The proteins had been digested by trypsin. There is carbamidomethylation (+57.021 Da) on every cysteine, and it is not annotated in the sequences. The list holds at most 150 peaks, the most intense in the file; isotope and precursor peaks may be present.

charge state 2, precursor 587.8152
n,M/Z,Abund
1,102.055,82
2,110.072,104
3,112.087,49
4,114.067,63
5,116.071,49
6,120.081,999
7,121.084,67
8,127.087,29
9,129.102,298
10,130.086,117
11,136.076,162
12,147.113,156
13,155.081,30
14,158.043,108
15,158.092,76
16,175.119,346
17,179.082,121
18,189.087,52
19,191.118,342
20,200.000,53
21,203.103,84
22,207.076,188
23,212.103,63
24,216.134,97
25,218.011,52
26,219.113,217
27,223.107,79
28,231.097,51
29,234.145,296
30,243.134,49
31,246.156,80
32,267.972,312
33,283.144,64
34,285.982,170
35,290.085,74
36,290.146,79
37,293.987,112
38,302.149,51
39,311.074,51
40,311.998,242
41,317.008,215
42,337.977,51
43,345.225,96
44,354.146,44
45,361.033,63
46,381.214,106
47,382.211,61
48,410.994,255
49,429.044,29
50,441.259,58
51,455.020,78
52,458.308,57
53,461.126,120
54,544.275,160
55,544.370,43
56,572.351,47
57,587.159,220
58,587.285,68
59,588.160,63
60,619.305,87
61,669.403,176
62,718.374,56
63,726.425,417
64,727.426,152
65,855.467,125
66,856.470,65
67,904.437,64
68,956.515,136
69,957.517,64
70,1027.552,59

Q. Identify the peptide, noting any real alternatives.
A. FATEGPNLVAR
Conf.: high

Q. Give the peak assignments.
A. [(102.055, "immonium E"), (112.087, "immonium R-17"), (120.081, "immonium F"), (121.084, "immonium F iso1"), (158.092, "y1-17"), (175.119, "y1"), (191.118, "a2"), (219.113, "b2"), (246.156, "y2"), (302.149, "b3-18"), (345.225, "y3"), (382.211, "int(GPNL)"), (458.308, "y4"), (572.351, "y5"), (669.403, "y6"), (726.425, "y7"), (727.426, "y7 iso1"), (855.467, "y8"), (856.470, "y8 iso1"), (956.515, "y9"), (957.517, "y9 iso1"), (1027.552, "y10")]

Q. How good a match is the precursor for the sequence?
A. Calc. m/z 587.8144, error +1.4 ppm.